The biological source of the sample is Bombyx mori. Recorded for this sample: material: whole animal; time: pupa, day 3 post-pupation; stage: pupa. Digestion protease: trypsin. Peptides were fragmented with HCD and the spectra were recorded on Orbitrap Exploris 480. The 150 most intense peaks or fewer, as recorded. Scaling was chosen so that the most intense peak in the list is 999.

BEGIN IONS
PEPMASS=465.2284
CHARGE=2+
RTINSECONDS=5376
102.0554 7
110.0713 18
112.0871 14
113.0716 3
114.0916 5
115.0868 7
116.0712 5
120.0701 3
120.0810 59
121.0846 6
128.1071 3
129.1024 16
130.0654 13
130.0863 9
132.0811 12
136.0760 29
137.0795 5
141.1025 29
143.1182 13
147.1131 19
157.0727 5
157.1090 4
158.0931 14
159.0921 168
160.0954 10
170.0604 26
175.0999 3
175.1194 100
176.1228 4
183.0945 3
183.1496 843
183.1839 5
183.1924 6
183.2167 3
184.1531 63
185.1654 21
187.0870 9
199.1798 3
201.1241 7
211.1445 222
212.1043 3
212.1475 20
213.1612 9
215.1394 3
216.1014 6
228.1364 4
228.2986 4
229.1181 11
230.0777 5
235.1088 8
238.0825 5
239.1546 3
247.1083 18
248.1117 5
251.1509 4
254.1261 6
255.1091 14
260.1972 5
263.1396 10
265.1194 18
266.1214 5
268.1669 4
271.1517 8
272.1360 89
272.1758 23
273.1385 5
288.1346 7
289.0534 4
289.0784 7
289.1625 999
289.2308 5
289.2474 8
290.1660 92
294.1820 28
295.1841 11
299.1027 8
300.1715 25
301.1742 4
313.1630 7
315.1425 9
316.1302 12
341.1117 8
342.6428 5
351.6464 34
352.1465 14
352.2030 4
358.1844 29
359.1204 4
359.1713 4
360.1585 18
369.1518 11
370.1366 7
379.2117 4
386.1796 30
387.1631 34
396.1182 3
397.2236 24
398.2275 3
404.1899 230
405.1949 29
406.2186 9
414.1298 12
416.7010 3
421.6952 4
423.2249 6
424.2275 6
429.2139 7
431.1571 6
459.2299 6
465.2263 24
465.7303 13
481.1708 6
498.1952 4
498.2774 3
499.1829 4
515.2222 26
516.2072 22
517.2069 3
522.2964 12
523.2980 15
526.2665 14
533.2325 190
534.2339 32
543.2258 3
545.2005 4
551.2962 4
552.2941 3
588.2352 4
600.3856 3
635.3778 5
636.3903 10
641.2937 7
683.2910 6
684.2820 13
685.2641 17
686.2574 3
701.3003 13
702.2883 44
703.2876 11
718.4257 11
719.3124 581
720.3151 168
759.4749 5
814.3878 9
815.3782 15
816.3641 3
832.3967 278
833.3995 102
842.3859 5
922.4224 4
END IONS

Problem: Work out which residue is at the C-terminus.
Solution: Arginine (R).

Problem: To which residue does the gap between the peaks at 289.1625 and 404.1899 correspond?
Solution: It works out to 115.0274, which fits aspartate (D) (residue mass 115.0269).

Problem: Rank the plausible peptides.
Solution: PIWEDNR (0.99)

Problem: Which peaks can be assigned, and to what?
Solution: immonium E at 102.0554, immonium R-NH3 at 112.0871, y1-H2O at 157.1090, y1-NH3 at 158.0931, immonium W at 159.0921, immonium W 13C at 160.0954, y1 at 175.1194, y1 13C at 176.1228, a2 at 183.1496, b2 at 211.1445, b2 13C at 212.1475, int DN at 230.0777, y2-H2O at 271.1517, y2-NH3 at 272.1360, int IW-CO at 272.1758, y2-NH3 13C at 273.1385, int WE-CO at 288.1346, y2 at 289.1625, y2 13C at 290.1660, int IW at 300.1715, int IW 13C at 301.1742, int WE at 316.1302, int EDN-H2O at 341.1117, y5-NH3++ at 351.6464, y5-NH3++ 13C at 352.1465, int EDN at 359.1204, y5++ at 360.1585, b3-H2O at 379.2117, y3-H2O at 386.1796, y3-NH3 at 387.1631, b3 at 397.2236, b3 13C at 398.2275, y3 at 404.1899, y3 13C at 405.1949, y6++ at 416.7010, int IWE at 429.2139, int WED at 431.1571, p++ at 465.2263, p++ 13C at 465.7303, y4-H2O at 515.2222, y4-NH3 at 516.2072, y4-NH3 13C at 517.2069, b4 at 526.2665, y4 at 533.2325, y4 13C at 534.2339, int WEDN at 545.2005, b5 at 641.2937, y5-H2O at 701.3003, y5-NH3 at 702.2883, y5-NH3 13C at 703.2876, y5 at 719.3124, y5 13C at 720.3151, y6-H2O at 814.3878, y6 at 832.3967, y6 13C at 833.3995

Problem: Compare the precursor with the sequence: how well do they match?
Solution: The error is +2.1 ppm, given a calculated m/z of 465.2274.